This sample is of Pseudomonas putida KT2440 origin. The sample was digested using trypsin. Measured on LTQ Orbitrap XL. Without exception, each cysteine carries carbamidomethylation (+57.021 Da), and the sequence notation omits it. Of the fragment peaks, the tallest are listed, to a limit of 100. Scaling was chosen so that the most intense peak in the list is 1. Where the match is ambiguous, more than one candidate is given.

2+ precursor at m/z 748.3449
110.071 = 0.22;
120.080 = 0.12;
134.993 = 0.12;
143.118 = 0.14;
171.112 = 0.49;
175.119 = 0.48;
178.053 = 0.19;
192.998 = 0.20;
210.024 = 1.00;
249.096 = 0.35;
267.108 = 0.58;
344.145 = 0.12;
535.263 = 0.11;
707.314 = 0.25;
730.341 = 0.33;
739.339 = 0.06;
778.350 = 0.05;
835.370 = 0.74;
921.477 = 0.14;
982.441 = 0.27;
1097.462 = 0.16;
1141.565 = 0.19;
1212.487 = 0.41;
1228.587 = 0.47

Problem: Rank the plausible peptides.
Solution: {"VALDDFGAGDCSLR": "confident"}

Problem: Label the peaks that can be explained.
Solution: 120.08 -> imm F | 143.12 -> a2+ | 171.11 -> b2+ | 175.12 -> y1+ | 344.15 -> internal LDD | 535.26 -> y4+ | 707.31 -> y6+ | 739.34 -> prec-H2O++ | 778.35 -> y7+ | 835.37 -> y8+ | 982.44 -> y9+ | 1097.46 -> y10+ | 1212.49 -> y11+

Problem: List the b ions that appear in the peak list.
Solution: b2.

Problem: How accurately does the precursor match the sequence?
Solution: Taking 748.3459 as the calculated m/z, the error equals -1.4 ppm.

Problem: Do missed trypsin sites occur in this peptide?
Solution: No site was missed.

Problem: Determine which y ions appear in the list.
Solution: y1, y4, y6, y7, y8, y9, y10 and y11.